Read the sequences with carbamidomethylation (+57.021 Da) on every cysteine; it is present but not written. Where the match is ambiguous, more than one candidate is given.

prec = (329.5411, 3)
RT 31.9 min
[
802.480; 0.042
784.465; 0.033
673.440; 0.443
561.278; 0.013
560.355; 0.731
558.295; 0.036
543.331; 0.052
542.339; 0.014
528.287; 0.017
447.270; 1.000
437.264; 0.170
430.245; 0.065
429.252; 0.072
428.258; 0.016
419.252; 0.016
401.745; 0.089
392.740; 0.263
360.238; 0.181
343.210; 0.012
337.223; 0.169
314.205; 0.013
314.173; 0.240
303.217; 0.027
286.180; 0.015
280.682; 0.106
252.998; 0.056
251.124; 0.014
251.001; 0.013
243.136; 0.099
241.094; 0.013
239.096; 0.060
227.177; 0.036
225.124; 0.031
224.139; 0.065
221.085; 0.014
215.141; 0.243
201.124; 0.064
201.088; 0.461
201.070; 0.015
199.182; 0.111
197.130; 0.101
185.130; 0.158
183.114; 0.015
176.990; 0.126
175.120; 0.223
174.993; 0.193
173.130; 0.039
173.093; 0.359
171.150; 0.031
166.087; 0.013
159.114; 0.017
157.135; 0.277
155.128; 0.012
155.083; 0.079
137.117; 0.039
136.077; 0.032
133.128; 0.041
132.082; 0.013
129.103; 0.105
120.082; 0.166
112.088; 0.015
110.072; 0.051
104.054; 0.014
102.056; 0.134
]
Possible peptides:
* LAELLSGKR: 99%
Elemental formula: C43H79N13O13
Precursor error: +9.5 ppm
Explained intensity: 81%
Bonds covered: 8 of 8
Protein match: Calpain-15 (CAPN15, O75808)
Protein positions: 286-294
Taxon: Homo sapiens
Neutral mass: 985.601 Da
Order taken from the database: none
Fragment matches:
[
802.480; 0.042 y7
784.465; 0.033 y7-H2O
673.440; 0.443 y6
561.278; 0.013 unknown
560.355; 0.731 y5
558.295; 0.036 unknown
543.331; 0.052 y5-NH3
542.339; 0.014 unknown
528.287; 0.017 unknown
447.270; 1.000 y4
437.264; 0.170 y8^2
430.245; 0.065 y4-NH3
429.252; 0.072 unknown
428.258; 0.016 y8-H2O^2
419.252; 0.016 unknown
401.745; 0.089 y7^2
392.740; 0.263 y7-H2O^2
360.238; 0.181 y3
343.210; 0.012 y3-NH3
337.223; 0.169 y6^2
314.205; 0.013 unknown
314.173; 0.240 b3
303.217; 0.027 y2
286.180; 0.015 a3
280.682; 0.106 y5^2
252.998; 0.056 unknown
251.124; 0.014 unknown
251.001; 0.013 unknown
243.136; 0.099 internal-EL
241.094; 0.013 unknown
239.096; 0.060 unknown
227.177; 0.036 internal-LL
225.124; 0.031 internal-EL-H2O
224.139; 0.065 y4^2
221.085; 0.014 unknown
215.141; 0.243 internal-EL-CO
201.124; 0.064 internal-LS
201.088; 0.461 internal-AE
201.070; 0.015 unknown
199.182; 0.111 internal-LL-CO
197.130; 0.101 unknown
185.130; 0.158 b2
183.114; 0.015 internal-LS-H2O
176.990; 0.126 unknown
175.120; 0.223 y1
174.993; 0.193 unknown
173.130; 0.039 internal-LS-CO
173.093; 0.359 internal-AE-CO
171.150; 0.031 unknown
166.087; 0.013 unknown
159.114; 0.017 unknown
157.135; 0.277 a2
155.128; 0.012 unknown
155.083; 0.079 unknown
137.117; 0.039 unknown
136.077; 0.032 unknown
133.128; 0.041 unknown
132.082; 0.013 unknown
129.103; 0.105 unknown
120.082; 0.166 unknown
112.088; 0.015 imm(R-NH3)
110.072; 0.051 unknown
104.054; 0.014 unknown
102.056; 0.134 imm(E)
]

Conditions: The sample analysed here came from Homo sapiens. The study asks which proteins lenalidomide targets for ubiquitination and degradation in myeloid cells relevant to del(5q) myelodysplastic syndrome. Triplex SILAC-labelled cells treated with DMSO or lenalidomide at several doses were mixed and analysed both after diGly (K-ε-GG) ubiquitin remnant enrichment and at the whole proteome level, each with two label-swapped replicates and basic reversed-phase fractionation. Experimental condition: extract: whole proteome; method: triplex SILAC (light/medium/heavy), basic reversed-phase fractionation, Q Exactive; silac mix: light DMSO, medium lenalidomide 1 uM, heavy lenalidomide 10 uM; fraction: 17. Digested with trypsin. Fragmentation was done with HCD.